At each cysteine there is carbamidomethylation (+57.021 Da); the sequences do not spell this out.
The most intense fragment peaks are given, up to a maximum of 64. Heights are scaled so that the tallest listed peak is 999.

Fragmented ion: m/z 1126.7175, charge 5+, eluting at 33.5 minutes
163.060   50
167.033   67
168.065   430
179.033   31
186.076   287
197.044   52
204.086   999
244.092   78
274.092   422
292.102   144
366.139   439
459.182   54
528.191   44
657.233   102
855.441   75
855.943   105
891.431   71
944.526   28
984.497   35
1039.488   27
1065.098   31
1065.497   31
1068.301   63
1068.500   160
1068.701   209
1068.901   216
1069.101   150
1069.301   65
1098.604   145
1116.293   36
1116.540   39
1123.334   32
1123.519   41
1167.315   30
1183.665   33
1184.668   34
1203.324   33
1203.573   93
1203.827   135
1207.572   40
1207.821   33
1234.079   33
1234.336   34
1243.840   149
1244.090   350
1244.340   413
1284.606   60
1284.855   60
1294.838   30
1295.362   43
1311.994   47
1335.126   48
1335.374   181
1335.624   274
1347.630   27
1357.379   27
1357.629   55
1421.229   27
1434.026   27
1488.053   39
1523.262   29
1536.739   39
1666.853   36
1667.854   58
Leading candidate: no peptide assigned
Neutral mass: 5628.551 Da

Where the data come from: Digestion was done with trypsin. Fragmentation type: HCD.